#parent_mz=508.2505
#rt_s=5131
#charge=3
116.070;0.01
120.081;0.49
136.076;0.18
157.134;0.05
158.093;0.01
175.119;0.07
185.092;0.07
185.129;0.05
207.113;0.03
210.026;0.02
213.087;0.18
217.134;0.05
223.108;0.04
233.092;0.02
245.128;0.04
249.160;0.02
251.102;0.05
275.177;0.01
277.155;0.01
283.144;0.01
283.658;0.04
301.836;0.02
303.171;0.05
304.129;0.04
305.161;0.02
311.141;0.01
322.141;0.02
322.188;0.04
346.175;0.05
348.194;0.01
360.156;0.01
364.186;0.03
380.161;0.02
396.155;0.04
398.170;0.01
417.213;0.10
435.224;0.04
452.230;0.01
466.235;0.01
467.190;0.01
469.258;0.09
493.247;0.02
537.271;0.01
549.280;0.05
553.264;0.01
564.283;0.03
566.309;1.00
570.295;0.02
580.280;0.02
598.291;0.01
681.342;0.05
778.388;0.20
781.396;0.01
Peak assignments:
y4 566.31
immonium F 120.08
y6 778.39
immonium Y 136.08
internal PD 213.09
b4-18 417.21
y3 469.26
internal PD-28 185.09
y1 175.12
y5 681.34
internal YS 251.10
a2 157.13
internal FP-28 217.13
b2 185.13
y4-17 549.28
y2 322.19
y4(2+) 283.66
internal AYS-18 304.13
internal YS-28 223.11
internal FP 245.13
b4 435.22
internal YS-18 233.09
internal SYF-18 380.16
y2-17 305.16
b5-18 580.28
internal AYS 322.14
a5 570.30
internal YF-28 283.14
internal SYF 398.17
b5 598.29
b3 348.19
y3-17 452.23
y1-17 158.09
internal FPD 360.16
internal YF 311.14
Suggested sequence: LAYSYFPDPFFR - 0.99
Chemical formula: C77H99N15O18 | Cleavages seen: 10 of 11 | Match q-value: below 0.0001 | From protein: Uncharacterized protein (SMACR_05836, A0A8S8ZFT8) | Location: 258-269 | Taxon: Sordaria macrospora | Observed mass: 1521.730 Da | Order taken from the database: L1-A2

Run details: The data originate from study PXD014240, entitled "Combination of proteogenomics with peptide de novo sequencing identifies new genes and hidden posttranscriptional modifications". Taxonomy: Sordaria macrospora. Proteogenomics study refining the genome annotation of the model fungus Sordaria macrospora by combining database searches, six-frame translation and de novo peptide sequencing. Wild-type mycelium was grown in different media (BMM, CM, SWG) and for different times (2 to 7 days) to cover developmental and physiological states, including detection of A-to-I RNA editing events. Recorded for this sample: strain: R19027 (wild type); genotype: wild type; genome: PRJNA391581; material: mycelium; time: 7 days; medium: BMM liquid medium; method: trypsin digestion, pH 8. Proteolytic enzyme: trypsin.